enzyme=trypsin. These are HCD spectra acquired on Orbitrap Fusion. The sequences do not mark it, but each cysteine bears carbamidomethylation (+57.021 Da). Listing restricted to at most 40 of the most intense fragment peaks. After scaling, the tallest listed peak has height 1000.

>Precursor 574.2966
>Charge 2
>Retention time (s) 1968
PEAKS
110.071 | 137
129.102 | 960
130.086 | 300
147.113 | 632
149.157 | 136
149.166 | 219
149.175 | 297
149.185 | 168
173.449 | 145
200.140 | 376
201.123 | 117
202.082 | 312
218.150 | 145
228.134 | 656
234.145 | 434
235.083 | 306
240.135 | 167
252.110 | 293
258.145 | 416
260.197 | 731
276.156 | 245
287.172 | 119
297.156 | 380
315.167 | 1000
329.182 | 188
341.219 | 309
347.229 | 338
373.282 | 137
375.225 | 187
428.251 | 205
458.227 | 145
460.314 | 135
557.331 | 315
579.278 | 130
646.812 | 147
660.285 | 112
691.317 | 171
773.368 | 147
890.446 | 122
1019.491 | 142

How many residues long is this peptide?
Residue count: 10.

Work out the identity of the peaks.
- y1 +K, 147.113
- y2 +E, 276.156
- y3 +V, 375.225
- y8, 890.446
- y9 +E, 1019.491
- b2 +KE, 258.145
- b6, 660.285
- b7 +I, 773.368
- y1-H2O, 129.102
- y1-NH3, 130.086
- b2-H2O, 240.135

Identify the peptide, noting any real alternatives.
  KEDTEGIVEK | 0.99

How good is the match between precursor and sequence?
Calculated m/z: 574.2957; error: +1.6 ppm.